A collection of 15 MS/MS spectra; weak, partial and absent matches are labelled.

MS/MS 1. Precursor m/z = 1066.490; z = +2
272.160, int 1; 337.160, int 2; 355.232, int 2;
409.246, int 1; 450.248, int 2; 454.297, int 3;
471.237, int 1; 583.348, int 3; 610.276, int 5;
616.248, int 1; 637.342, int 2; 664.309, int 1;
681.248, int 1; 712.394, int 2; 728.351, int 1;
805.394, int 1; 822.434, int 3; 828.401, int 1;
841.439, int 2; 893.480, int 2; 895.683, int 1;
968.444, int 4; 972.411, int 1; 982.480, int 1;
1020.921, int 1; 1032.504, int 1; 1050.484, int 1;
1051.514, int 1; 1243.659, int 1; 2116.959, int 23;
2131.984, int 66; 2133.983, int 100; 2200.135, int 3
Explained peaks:
272.160 → b(3)
664.309 → b(12)^2
805.394 → y(6)
972.411 → b(9)
1032.504 → y(8)
2131.984 → precursor
Sequences that fit: {"SLAEMESSHQQVMEELQR": "60%", "something unlisted": "40%"}

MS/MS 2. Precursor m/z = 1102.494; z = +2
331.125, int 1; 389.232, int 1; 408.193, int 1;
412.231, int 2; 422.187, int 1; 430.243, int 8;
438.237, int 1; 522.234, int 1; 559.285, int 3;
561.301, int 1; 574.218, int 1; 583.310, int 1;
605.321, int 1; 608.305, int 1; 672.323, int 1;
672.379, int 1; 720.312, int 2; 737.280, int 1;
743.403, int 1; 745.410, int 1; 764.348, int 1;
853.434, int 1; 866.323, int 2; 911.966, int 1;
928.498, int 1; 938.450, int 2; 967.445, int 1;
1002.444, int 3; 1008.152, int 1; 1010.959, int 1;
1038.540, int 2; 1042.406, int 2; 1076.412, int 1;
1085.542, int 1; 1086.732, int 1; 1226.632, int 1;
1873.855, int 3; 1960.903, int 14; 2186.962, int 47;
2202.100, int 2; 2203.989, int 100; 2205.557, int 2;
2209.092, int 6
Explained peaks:
331.125 → b(3)
412.231 → y(3)-18
430.243 → y(3)
559.285 → y(4)
574.218 → b(5)-17
672.379 → y(5)
737.280 → b(6)-17
743.403 → y(6)
866.323 → b(7)-17
1873.855 → y(14)
1960.903 → y(15)
Sequences that fit: {"QDSPYYEHFYMALEPWK": "90%"}
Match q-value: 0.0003
Stretches of unproven order: Q1-D2, P4-M11, P15-K17

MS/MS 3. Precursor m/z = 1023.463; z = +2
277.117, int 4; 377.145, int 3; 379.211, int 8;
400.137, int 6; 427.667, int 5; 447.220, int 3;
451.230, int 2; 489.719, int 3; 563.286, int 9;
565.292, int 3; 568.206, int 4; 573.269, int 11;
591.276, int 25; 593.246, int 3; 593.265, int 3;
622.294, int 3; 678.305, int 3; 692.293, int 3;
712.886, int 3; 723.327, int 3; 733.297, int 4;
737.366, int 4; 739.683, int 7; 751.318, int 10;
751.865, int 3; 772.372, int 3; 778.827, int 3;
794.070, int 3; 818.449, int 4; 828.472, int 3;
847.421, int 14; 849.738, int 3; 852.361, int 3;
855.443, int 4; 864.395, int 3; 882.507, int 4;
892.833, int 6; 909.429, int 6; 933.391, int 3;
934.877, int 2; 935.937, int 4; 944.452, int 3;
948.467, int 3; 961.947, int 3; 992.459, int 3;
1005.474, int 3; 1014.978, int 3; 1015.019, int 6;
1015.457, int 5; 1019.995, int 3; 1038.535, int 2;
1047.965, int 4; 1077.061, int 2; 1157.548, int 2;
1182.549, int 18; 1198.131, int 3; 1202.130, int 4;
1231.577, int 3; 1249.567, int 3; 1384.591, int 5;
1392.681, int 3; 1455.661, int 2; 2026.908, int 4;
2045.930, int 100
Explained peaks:
379.211 → y(3)
563.286 → a(6)
565.292 → y(4)
573.269 → b(6)-18
591.276 → b(6)
733.297 → b(7)-18
751.318 → b(7)
847.421 → y(8)
864.395 → b(8)
935.937 → y(17)-17^2
944.452 → y(17)^2
948.467 → y(9)
1182.549 → y(11)
1384.591 → b(14)
1455.661 → y(13)
2045.930 → precursor
Sequences that fit: {"GTGDFIC(cam)ISM(ox)TGGAPWGFR": "90%"}
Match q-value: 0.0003
Stretches of unproven order: G1-T2, G3-I6, S9-M10, G12-A14, G17-R19

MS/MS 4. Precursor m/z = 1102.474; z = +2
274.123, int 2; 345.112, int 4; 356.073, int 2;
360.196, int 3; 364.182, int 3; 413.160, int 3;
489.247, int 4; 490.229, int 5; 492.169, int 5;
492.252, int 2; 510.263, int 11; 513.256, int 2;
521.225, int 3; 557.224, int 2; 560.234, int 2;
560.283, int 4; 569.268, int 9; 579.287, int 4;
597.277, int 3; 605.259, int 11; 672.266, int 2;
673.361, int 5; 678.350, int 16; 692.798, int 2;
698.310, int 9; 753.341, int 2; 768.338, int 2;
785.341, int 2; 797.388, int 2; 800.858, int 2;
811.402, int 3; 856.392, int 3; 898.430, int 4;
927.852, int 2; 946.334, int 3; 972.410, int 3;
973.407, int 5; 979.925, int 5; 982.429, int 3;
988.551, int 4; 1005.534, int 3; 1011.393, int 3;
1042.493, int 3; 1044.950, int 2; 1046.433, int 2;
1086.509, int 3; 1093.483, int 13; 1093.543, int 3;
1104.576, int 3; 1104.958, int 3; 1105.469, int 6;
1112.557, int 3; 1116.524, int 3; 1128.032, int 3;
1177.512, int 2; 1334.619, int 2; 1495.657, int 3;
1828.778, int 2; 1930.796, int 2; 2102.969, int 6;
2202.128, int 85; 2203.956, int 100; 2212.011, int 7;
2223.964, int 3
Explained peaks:
490.229 → b(4)
569.268 → y(5)
605.259 → b(5)
692.798 → y(12)-17^2
698.310 → y(6)
785.341 → b(7)-18
811.402 → y(7)
898.430 → y(8)
972.410 → y(17)^2
1046.433 → b(9)
1093.483 → precursor-18^2
1828.778 → y(16)
2203.956 → precursor
Sequences that fit: {"IFDNDPTQDEMSLEGSSYR": "99%"}
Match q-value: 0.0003
Stretches of unproven order: I1-F2, P6-D9, E10-M11, G15-R19

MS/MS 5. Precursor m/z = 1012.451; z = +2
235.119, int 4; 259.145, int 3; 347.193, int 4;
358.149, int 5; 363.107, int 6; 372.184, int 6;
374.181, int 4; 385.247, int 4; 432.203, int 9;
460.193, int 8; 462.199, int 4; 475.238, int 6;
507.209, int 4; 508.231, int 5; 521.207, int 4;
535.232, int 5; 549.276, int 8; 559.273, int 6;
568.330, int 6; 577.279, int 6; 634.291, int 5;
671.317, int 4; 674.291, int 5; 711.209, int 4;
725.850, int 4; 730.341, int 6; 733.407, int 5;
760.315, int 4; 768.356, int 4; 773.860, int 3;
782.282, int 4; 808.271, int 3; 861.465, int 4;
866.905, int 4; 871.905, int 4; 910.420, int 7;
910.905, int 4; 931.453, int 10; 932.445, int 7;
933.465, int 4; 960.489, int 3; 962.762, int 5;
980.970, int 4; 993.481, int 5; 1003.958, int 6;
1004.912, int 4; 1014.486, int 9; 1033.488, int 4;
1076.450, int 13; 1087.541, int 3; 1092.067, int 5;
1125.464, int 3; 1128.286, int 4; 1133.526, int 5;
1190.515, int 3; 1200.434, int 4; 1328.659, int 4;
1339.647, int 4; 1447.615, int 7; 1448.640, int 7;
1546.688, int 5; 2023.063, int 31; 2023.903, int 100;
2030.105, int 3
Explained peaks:
460.193 → b(4)-18
559.273 → b(5)-18
577.279 → b(5)
634.291 → b(6)
671.317 → y(5)
730.341 → b(8)-18
773.860 → y(14)^2
866.905 → y(15)^2
910.420 → y(16)^2
931.453 → y(7)
1014.486 → y(8)-18
1190.515 → b(12)
1447.615 → y(13)
1546.688 → y(14)
2023.903 → precursor
Sequences that fit: {"GFSWVGGGEDTPYSNWHK": "90%"}
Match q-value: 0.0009
Stretches of unproven order: G1-F2, G7-T11, S14-K18

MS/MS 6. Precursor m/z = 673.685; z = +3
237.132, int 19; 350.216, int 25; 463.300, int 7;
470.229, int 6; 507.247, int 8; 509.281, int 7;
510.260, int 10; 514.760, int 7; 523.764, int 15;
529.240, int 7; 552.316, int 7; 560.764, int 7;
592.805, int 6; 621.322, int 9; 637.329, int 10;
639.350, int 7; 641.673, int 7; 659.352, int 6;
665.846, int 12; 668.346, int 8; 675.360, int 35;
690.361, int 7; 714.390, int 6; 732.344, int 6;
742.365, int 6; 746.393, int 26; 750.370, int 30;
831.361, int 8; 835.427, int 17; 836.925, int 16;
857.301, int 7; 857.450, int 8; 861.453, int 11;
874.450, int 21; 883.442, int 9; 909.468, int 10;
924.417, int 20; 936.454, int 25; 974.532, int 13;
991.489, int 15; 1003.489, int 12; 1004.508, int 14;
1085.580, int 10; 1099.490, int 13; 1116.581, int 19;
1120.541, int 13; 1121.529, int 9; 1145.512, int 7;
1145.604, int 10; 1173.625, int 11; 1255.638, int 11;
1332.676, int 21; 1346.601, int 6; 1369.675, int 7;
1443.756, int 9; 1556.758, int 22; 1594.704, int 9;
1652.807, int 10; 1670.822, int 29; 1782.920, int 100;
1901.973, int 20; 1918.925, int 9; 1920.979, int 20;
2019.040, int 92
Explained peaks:
237.132 → b(2)
350.216 → b(3)
463.300 → b(4)
637.329 → b(11)^2
675.360 → y(5)
746.393 → y(6)
835.427 → y(14)^2
874.450 → y(7)
883.442 → y(15)-17^2
1003.489 → y(8)
1116.581 → y(9)
1145.604 → b(10)
1255.638 → b(11)-18
1443.756 → b(13)
1556.758 → y(13)
1652.807 → y(14)-17
1782.920 → y(15)
1901.973 → y(16)-18
2019.040 → precursor
Sequences that fit: {"VHLLSTDHLEQAVNTWR": "99%"}
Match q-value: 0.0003
Stretches of unproven order: V1-H2, S5-H8, N14-R17

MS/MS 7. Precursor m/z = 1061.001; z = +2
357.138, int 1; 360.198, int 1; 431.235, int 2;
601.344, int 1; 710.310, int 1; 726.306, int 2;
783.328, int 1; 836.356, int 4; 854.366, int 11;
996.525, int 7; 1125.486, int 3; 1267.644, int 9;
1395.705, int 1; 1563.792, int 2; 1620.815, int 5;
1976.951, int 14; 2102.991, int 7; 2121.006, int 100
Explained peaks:
1563.792 → y(13)
1620.815 → y(14)
2121.006 → precursor
Sequences that fit: {"GGEAEGGRPGDSTLEERTFR": "60%", "something unlisted": "40%"}

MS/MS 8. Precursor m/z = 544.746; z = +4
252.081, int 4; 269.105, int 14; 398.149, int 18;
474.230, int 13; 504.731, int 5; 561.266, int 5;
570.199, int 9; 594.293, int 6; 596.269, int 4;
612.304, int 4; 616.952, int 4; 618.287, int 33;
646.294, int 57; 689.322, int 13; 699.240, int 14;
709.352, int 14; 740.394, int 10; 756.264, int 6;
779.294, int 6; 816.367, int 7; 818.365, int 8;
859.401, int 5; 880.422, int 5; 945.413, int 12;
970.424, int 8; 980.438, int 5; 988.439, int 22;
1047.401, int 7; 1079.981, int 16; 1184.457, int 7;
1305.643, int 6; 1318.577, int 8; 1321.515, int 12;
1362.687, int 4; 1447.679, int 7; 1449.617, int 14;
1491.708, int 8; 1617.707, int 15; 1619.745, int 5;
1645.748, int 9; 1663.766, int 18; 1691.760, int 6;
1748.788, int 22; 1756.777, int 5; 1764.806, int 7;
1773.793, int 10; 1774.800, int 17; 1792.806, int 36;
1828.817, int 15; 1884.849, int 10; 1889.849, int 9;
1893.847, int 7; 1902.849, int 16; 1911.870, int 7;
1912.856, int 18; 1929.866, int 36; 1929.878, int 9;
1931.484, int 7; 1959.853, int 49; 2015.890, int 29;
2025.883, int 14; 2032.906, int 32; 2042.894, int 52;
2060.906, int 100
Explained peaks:
269.105 → b(2)
398.149 → b(3)
570.199 → b(5)
612.304 → y(7)-18
699.240 → b(6)
709.352 → y(8)-18
756.264 → b(7)
980.438 → b(19)^2
1047.401 → b(10)
1184.457 → b(11)
1305.643 → y(13)-18
1321.515 → b(12)
1449.617 → b(13)
1756.777 → b(17)-17
1773.793 → b(17)
1774.800 → b(17)+i
1884.849 → b(18)-18
1889.849 → y(19)-18
1902.849 → b(18)
1959.853 → b(19)
2032.906 → a(20)
2042.894 → b(20)-18
2060.906 → b(20)
Sequences that fit: {"MHEGDEGPGHHHKPGLGEGTP": "99%"}
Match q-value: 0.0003
Stretches of unproven order: M1-H2, G4-D5, P8-H10, P14-G17

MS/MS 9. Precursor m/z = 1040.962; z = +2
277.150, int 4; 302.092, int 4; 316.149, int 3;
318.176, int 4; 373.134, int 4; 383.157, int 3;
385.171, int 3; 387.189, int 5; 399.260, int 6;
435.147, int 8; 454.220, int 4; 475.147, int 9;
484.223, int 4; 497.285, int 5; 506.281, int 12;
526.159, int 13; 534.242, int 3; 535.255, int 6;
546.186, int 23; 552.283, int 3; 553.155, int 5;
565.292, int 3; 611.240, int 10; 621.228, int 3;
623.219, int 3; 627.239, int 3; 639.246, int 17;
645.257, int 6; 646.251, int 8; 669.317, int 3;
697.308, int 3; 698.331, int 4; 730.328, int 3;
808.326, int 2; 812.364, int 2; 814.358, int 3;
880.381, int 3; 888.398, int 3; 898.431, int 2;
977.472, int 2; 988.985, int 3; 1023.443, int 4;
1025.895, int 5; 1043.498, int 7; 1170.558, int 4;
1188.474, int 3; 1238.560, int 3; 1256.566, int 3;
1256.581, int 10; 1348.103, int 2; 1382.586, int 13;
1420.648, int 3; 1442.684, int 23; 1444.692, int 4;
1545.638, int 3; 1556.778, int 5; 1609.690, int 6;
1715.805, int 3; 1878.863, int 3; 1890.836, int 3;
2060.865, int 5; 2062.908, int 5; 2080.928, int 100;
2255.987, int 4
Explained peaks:
506.281 → y(4)
526.159 → b(4)
621.228 → b(5)-18
639.246 → b(5)
888.398 → b(8)-18
1442.684 → y(12)
1715.805 → y(14)
1878.863 → y(15)
2080.928 → precursor
Sequences that fit: {"SDYC(cam)LPVADYNYNPHPR": "90%"}
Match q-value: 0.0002
Stretches of unproven order: S1-D2, P6-N13, P14-R17

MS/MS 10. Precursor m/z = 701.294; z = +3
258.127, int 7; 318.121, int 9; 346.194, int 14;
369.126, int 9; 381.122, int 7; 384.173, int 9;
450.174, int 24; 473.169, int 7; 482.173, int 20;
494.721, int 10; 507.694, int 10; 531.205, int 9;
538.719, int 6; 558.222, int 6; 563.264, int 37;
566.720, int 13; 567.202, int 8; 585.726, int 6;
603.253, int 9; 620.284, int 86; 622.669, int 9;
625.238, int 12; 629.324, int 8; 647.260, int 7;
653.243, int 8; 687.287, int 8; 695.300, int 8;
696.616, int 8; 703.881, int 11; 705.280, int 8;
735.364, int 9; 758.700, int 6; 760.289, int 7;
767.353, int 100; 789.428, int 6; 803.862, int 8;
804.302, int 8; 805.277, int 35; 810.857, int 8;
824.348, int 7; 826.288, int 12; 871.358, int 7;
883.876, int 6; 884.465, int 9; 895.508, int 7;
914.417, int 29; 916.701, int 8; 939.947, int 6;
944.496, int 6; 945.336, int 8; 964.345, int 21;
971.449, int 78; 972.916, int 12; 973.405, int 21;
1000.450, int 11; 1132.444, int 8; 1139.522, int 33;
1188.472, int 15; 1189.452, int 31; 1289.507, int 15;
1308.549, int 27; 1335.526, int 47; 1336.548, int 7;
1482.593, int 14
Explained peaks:
318.121 → y(2)-17
384.173 → y(6)^2
450.174 → y(3)
473.169 → b(8)-18^2
482.173 → b(8)^2
563.264 → y(4)
585.726 → b(11)-18^2
603.253 → y(5)-17
620.284 → y(5)
695.300 → precursor-18^3
767.353 → y(6)
914.417 → y(7)
945.336 → b(8)-18
971.449 → y(8)
1139.522 → y(10)
1188.472 → b(11)
1335.526 → b(12)
1482.593 → b(13)
Sequences that fit: {"GTFC(cam)EHAC(cam)PAGFFGLDC(cam)R": "90%"}
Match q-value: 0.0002
Stretches of unproven order: G1-C8, P9-A10, D16-R18

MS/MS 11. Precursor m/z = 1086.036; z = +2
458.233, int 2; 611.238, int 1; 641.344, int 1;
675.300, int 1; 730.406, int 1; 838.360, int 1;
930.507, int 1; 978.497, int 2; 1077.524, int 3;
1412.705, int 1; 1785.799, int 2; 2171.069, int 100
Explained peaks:
675.300 → b(6)
730.406 → y(6)
838.360 → b(7)
978.497 → y(16)^2
1077.524 → precursor-17^2
2171.069 → precursor
Sequences that fit: {"SQTDKDYYQLQAILEAER": "60%", "something unlisted": "40%"}

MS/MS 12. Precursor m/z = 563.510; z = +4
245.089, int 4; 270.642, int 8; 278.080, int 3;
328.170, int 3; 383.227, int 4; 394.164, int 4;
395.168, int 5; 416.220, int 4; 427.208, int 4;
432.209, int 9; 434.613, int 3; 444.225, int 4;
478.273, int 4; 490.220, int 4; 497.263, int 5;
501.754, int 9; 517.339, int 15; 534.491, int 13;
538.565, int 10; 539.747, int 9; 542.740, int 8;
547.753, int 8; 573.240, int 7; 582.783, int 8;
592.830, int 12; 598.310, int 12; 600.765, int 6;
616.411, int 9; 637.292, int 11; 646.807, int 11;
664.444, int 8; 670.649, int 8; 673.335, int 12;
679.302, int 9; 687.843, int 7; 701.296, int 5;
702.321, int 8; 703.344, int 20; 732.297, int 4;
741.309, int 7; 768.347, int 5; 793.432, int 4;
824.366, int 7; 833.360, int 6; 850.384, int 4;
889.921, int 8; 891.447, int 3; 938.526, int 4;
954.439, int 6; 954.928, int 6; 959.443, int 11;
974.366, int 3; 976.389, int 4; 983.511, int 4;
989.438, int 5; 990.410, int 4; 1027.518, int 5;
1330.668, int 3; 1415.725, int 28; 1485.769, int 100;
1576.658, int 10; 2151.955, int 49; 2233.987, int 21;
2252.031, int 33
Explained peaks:
427.208 → y(3)
646.807 → y(9)^2
702.321 → y(10)-17^2
703.344 → y(5)
768.347 → y(11)^2
954.439 → y(14)^2
959.443 → b(8)
2151.955 → y(16)
Sequences that fit: {"VPM(ox)MLQDQEHHWYLHDR": "60%", "VPMM(ox)LQDQEHHWYLHDR": "30%"}
These differ only in where the modification sits.

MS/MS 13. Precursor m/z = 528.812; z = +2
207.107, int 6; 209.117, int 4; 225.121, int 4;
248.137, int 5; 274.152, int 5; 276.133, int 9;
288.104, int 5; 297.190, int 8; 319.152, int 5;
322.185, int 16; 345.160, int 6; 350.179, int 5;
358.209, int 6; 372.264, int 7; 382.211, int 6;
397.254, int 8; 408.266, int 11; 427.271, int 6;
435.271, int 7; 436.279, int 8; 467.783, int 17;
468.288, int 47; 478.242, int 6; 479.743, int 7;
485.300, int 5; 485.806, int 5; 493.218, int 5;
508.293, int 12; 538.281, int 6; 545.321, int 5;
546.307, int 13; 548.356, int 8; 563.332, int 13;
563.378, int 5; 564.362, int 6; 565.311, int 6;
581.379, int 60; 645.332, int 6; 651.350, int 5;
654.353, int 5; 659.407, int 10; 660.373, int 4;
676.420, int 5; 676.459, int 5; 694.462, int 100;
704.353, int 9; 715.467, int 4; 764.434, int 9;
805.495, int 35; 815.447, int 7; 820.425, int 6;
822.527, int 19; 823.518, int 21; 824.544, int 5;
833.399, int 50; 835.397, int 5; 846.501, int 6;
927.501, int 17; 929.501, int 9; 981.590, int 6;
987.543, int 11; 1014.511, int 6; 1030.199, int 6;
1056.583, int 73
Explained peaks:
345.160 → b(3)-18
397.254 → y(3)
435.271 → internal-IIAH
468.288 → y(4)
485.300 → y(8)^2
485.806 → y(8)^2+i
581.379 → y(5)
660.373 → b(6)
694.462 → y(6)
805.495 → y(7)-17
822.527 → y(7)
Sequences that fit: {"SFQIIAHLK": "99%"}
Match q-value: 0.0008
Stretches of unproven order: H7-K9

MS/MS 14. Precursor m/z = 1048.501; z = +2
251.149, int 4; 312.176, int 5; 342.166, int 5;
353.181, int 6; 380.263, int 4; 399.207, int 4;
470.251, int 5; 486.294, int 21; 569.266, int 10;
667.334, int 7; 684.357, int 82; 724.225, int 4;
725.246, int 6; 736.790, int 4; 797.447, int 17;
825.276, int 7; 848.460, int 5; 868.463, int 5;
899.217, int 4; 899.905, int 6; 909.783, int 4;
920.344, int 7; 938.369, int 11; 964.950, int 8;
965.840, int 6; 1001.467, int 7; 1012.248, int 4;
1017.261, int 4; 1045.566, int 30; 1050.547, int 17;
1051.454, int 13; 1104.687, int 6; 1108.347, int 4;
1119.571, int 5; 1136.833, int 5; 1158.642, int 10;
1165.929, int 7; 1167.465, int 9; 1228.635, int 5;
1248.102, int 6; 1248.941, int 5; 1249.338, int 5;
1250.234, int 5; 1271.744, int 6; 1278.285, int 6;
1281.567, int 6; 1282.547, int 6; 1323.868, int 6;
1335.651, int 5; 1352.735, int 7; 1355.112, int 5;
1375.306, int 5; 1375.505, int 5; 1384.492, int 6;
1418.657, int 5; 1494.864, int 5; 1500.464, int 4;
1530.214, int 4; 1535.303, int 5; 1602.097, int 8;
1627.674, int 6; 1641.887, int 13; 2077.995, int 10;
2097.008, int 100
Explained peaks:
312.176 → y(2)
667.334 → y(5)-17
684.357 → y(5)
724.225 → b(6)
797.447 → y(6)
825.276 → b(7)
920.344 → b(8)-18
938.369 → b(8)
1045.566 → y(8)
1051.454 → b(9)
1158.642 → y(9)
1271.744 → y(10)
1281.567 → b(11)-18
Sequences that fit: {"C(cam)TSDMETILTFIPQFHR": "90%"}
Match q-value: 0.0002
Stretches of unproven order: C1-E6, T10-F11, P13-F15, H16-R17

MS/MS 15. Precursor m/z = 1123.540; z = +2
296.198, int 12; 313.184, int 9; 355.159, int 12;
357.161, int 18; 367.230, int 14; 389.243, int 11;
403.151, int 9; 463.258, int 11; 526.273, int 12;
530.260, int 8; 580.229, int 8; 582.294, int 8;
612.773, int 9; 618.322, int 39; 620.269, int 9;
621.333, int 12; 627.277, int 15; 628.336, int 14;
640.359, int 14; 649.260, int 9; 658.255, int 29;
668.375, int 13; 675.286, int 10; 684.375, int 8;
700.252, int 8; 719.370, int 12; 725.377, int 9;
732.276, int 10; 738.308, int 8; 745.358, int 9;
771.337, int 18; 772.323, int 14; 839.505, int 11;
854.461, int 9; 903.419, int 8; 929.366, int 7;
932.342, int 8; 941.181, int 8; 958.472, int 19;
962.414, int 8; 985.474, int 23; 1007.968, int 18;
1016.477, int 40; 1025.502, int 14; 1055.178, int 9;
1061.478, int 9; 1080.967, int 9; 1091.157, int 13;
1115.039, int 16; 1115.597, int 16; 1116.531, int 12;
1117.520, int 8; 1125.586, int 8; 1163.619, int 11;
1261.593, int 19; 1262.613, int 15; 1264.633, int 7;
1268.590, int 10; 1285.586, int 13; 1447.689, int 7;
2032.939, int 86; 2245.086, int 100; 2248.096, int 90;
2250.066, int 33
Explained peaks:
618.322 → y(5)
684.375 → b(6)
719.370 → y(6)
985.474 → b(9)
1007.968 → y(17)-17^2
1016.477 → y(17)^2
1115.039 → precursor-17^2
1261.593 → y(10)
1268.590 → b(11)
1447.689 → y(12)
Sequences that fit: {"TLPMQIDGEPWMQTPC(cam)TIK": "90%"}
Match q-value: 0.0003
Stretches of unproven order: T1-L2, P3-I6, G8-E9, P10-W11, M12-Q13, P15-K19

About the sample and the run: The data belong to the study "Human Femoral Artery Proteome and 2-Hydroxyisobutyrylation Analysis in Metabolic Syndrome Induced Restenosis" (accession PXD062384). The specimen is from Homo sapiens. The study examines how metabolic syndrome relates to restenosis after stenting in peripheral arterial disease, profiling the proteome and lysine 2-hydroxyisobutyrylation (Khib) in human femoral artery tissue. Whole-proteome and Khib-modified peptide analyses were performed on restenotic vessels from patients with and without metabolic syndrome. Digestion: trypsin. The experiment used timsTOF Pro as its mass spectrometer. Peaks come from MaxQuant's processed lists, in which most multiply charged fragments are given as 1+.